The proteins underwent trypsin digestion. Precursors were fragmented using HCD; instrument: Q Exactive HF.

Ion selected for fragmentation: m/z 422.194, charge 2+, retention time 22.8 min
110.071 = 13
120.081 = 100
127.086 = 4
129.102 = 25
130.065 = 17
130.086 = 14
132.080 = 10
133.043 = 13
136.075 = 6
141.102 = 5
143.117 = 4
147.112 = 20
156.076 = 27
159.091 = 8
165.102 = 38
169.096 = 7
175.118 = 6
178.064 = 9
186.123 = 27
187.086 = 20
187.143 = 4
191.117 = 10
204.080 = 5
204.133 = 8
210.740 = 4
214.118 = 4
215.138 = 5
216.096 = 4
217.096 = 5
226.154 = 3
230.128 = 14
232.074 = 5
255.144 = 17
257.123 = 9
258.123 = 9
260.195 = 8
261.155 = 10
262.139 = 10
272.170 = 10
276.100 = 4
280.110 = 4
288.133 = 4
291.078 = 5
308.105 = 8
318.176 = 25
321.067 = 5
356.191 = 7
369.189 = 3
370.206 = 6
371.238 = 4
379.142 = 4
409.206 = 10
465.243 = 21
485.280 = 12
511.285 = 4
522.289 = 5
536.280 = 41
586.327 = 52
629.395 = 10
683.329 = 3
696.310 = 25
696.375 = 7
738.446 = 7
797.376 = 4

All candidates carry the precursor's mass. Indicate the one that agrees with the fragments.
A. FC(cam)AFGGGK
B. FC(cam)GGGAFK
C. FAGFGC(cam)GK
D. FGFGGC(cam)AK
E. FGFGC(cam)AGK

Option A, FC(cam)AFGGGK.

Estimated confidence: 99%
Identified fragments: [(147.112, "y1"), (204.133, "y2"), (261.155, "y3"), (318.176, "y4"), (465.243, "y5"), (536.280, "y6"), (696.310, "y7"), (308.105, "b2"), (379.142, "b3"), (129.102, "y1-H2O"), (130.086, "y1-NH3"), (186.123, "y2-H2O"), (280.110, "a2"), (120.081, "immonium F"), (133.043, "immonium C(cam)")]